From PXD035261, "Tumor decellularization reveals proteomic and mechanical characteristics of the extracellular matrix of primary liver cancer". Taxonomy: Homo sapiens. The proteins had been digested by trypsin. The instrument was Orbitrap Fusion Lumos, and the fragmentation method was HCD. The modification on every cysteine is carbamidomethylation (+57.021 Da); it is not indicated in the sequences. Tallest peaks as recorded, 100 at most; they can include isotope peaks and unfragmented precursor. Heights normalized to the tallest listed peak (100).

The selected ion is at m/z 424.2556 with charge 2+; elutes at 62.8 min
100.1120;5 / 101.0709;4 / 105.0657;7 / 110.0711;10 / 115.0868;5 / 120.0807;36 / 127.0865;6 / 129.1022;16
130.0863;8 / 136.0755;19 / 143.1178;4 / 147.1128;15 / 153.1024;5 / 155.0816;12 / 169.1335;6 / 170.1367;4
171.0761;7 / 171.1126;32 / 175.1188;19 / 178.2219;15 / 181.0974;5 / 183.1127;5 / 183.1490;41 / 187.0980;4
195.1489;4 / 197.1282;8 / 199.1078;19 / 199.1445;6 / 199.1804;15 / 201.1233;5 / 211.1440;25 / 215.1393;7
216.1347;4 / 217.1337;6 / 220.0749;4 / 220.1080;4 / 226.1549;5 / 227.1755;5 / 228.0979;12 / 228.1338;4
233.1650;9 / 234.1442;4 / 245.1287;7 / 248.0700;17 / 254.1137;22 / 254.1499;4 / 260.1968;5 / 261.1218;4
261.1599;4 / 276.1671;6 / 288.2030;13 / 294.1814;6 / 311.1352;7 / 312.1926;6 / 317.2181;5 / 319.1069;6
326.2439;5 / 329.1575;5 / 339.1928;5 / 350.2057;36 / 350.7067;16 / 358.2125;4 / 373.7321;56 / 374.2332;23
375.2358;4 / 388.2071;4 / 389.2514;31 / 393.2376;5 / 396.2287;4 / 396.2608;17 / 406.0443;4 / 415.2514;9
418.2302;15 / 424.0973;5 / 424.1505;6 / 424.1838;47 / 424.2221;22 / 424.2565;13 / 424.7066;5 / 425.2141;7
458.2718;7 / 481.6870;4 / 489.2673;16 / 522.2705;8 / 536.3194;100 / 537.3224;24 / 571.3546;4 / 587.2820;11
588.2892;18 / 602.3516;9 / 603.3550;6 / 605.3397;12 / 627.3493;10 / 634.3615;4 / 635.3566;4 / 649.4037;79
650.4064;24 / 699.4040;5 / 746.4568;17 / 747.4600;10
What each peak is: 175.1188 [y1], 276.1671 [y2], 389.2514 [y3], 536.3194 [y4], 649.4037 [y5], 746.4568 [y6], 373.7321 [y6++], 199.1078 [b2], 312.1926 [b3], 181.0974 [b2-H2O], 294.1814 [b3-H2O], 171.1126 [a2], 415.2514 [p-H2O++], 424.2565 [p++], 358.2125 [internal-PLF], 120.0807 [imm F], 374.2332 [y6++ isotope], 537.3224 [y4 isotope], 650.4064 [y5 isotope], 747.4600 [y6 isotope]
Likeliest peptide: TPLFLTR, very high
Modified residues: none | Elemental formula: C40H66N10O10 | Monoisotopic mass: 846.4963 Da | Error: +0.4 ppm | Backbone bonds with an ion: 6 of 6 | Source protein: Collagen alpha-3(VI) chain (COL6A3, P12111) | Position in protein: 2539-2545 | Taxon: Homo sapiens | Cleavage: one end was not made by the enzyme | Order not shown by the fragments: none